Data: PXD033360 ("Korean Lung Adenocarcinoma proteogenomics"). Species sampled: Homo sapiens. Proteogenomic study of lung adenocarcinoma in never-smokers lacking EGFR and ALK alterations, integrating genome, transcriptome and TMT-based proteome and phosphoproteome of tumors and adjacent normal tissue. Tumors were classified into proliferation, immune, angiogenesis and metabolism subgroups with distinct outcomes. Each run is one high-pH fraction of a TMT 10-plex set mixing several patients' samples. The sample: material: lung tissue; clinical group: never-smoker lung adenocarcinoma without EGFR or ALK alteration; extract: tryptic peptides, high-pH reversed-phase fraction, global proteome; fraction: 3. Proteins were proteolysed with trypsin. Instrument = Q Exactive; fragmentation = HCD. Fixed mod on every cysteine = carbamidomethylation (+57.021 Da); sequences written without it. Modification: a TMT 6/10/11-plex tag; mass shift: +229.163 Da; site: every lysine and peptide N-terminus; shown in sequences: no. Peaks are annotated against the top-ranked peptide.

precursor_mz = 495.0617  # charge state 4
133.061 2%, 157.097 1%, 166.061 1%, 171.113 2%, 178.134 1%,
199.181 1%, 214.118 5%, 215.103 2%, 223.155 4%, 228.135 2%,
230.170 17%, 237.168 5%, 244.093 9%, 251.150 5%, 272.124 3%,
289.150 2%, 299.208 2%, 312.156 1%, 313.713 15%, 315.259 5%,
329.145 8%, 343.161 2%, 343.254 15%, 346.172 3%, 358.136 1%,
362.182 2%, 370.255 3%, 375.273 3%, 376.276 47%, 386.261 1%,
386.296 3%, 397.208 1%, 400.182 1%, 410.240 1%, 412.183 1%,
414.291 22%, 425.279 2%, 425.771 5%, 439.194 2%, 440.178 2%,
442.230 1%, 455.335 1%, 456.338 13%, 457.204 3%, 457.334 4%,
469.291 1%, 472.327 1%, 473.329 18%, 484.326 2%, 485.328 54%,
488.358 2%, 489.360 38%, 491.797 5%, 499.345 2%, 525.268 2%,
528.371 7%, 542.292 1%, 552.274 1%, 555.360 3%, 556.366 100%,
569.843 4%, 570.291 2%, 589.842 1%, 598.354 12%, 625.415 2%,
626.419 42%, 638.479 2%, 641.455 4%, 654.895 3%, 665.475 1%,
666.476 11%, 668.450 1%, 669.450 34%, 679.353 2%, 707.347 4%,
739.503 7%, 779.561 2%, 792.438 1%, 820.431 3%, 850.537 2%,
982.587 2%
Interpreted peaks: [(376.276, "y1"), (489.360, "y2"), (626.419, "y3"), (313.713, "y3^2+"), (739.503, "y4"), (370.255, "y4^2+"), (982.587, "y6"), (491.797, "y6^2+"), (569.843, "y8^2+"), (598.354, "y9^2+"), (654.895, "y10^2+"), (343.254, "b1"), (414.291, "b2"), (485.328, "b3"), (556.366, "b4"), (669.450, "b5"), (850.537, "y5-NH3"), (425.771, "y5-NH3^2+"), (589.842, "y9-NH3^2+"), (315.259, "a1"), (386.296, "a2"), (457.334, "a3"), (528.371, "a4"), (641.455, "a5"), (157.097, "int. GV"), (171.113, "int. LG"), (214.118, "int. AAA"), (215.103, "int. VD"), (223.155, "int. IH-CO"), (228.135, "int. LGG"), (244.093, "int. DQ"), (251.150, "int. IH"), (272.124, "int. GVD"), (329.145, "int. GGVD"), (343.161, "int. VDQ"), (400.182, "int. GVDQ"), (230.170, "intact tag")]
What it could be: {"LAAAILGGVDQIHIK": "very strong, 99%"}
Mods: only the fixed ones
Cleavages seen: 12 of 14
Residues whose order the peaks leave open: G8-V9, D10-Q11